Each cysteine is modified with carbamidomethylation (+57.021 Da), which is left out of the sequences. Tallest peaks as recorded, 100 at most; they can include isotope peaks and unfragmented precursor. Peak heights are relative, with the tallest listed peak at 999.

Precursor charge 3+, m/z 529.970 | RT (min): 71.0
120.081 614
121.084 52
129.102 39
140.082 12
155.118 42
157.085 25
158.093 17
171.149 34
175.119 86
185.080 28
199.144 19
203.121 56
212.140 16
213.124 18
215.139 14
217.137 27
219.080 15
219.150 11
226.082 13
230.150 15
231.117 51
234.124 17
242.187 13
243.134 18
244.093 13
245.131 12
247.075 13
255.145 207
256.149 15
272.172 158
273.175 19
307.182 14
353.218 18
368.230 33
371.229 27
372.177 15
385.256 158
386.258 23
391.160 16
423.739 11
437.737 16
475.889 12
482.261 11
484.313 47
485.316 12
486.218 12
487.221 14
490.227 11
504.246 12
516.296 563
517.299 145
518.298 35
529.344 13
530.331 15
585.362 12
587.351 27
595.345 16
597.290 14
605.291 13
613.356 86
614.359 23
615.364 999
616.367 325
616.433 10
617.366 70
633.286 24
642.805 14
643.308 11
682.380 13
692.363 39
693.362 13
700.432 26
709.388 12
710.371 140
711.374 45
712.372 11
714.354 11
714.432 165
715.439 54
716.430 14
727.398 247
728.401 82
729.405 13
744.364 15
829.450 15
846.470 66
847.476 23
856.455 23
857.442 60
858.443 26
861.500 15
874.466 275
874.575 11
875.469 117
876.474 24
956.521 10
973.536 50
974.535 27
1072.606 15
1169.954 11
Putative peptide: KLELENFVVMIPR - 99%
Modifications: none
Formula: C73H122N18O19S
Theoretical neutral mass: 1586.8854 Da
Bonds covered: 11 of 12
Observed mass: 1586.888 Da
Fragment matches: [(120.081, "imm(F)"), (121.084, "imm(F) isotope"), (158.093, "y1-NH3"), (171.149, "VV-CO internal"), (175.119, "y1"), (199.144, "VV internal"), (203.121, "VM-CO internal"), (215.139, "LE-CO internal"), (217.137, "MI-CO internal"), (226.082, "EN-H2O internal"), (231.117, "VM internal"), (242.187, "b2"), (243.134, "LE internal"), (244.093, "EN internal"), (245.131, "MI internal"), (255.145, "y2-NH3"), (256.149, "y2-NH3 isotope"), (272.172, "y2"), (273.175, "y2 isotope"), (307.182, "b5++"), (353.218, "b3-H2O"), (368.230, "y3-NH3"), (371.229, "b3"), (372.177, "ELE internal"), (385.256, "y3"), (386.258, "y3 isotope"), (391.160, "ENF internal"), (437.737, "b7++"), (484.313, "b4"), (485.316, "b4 isotope"), (486.218, "ELEN internal"), (490.227, "ENFV internal"), (504.246, "LENF internal"), (516.296, "y4"), (517.299, "y4 isotope"), (518.298, "y4 2nd isotope"), (585.362, "a5"), (595.345, "b5-H2O"), (613.356, "b5"), (614.359, "b5 isotope"), (615.364, "y5"), (616.367, "y5 isotope"), (617.366, "y5 2nd isotope"), (709.388, "b6-H2O"), (710.371, "b6-NH3"), (711.374, "b6-NH3 isotope"), (712.372, "b6-NH3 2nd isotope"), (714.432, "y6"), (715.439, "y6 isotope"), (727.398, "b6"), (728.401, "b6 isotope"), (729.405, "b6 2nd isotope"), (846.470, "a7"), (847.476, "a7 isotope"), (856.455, "b7-H2O"), (857.442, "b7-NH3"), (858.443, "b7-NH3 isotope"), (861.500, "y7"), (874.466, "b7"), (875.469, "b7 isotope"), (876.474, "b7 2nd isotope"), (973.536, "b8"), (974.535, "b8 isotope"), (1072.606, "b9")]

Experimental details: The sample was digested using trypsin. Spectra were recorded on Orbitrap Exploris 480 using HCD fragmentation.